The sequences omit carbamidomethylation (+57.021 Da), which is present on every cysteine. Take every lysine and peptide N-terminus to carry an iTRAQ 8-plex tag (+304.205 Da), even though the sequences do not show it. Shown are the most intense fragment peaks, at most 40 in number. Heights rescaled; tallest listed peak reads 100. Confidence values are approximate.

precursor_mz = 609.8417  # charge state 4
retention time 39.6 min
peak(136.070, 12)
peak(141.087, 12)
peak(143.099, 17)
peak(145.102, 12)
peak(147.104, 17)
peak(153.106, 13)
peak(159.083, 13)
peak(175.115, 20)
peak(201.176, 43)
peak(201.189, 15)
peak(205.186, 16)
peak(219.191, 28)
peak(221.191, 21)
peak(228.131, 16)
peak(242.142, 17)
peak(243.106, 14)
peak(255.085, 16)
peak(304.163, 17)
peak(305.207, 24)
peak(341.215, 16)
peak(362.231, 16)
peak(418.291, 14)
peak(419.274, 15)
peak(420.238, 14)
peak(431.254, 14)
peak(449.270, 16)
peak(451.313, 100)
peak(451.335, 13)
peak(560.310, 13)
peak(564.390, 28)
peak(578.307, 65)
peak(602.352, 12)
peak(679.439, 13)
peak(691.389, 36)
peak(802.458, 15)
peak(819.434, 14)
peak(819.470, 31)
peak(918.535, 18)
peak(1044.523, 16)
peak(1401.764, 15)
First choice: GSELQNQLNLVQEDLK (prob. 90%)
Modifications: only the fixed ones
Formula: C91[13C]14H178N28[15N]2O35
Precursor mass error: -4.3 ppm
Bond coverage: 7 of 15
Neutral mass: 2435.338 Da
Fragment assignments: 451.313 y1; 578.307 b3; 691.389 b4; 918.535 y5-H2O; 449.270 b2; 341.215 internal LNL; 362.231 b1; 1044.523 b7-NH3; 1401.764 b10; 431.254 b2-H2O; 679.439 y3

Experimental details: The sample comes from Arachis hypogaea. The enzyme used for digestion was trypsin. Mass spectrometer used: TripleTOF 5600.